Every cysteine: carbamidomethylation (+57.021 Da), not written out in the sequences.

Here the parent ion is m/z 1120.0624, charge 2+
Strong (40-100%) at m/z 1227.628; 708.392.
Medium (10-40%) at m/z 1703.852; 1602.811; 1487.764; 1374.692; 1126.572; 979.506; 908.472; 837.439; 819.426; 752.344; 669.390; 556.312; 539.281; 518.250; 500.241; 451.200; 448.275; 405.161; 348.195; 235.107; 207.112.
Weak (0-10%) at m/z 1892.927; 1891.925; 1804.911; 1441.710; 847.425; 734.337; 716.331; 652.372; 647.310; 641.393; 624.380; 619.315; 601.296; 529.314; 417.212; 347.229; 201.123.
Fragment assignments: 201.12 internal-IS, 207.11 a2, 235.11 b2, 347.23 y3, 348.20 b3, 405.16 internal-STTD, 417.21 b4-H2O, 448.28 y4, 619.32 b6-H2O, 708.39 y6, 734.34 b7-H2O, 752.34 b7, 819.43 y7-H2O, 837.44 y7, 847.43 b8-H2O, 908.47 y8, 979.51 y9, 1126.57 y10, 1227.63 y11, 1374.69 y12, 1487.76 y13, 1602.81 y14, 1703.85 y15, 1804.91 y16, 1891.93 y17, 1892.93 b17
First choice: SFISTTDLFTFAAEPYTSLK
Probability: 99%
Alternative assignments: none found
Mods: none
Monoisotopic mass: 2238.1096 Da
Intensity explained: 79%
Backbone bonds with an ion: 15 of 19
Species: Bdellovibrio bacteriovorus
Measured neutral mass: 2238.110 Da

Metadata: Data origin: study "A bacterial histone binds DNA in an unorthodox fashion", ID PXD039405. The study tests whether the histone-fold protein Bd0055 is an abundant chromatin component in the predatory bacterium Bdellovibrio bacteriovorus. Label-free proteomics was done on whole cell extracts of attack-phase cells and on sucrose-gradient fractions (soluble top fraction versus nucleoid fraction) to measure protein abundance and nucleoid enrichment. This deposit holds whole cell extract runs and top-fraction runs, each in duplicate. Conditions of this sample: organism: Bdellovibrio bacteriovorus; material: cells; extract: whole cell extract; method: Q Exactive, HCD, 120 min gradient. enzyme=trypsin. Acquired with HCD fragmentation.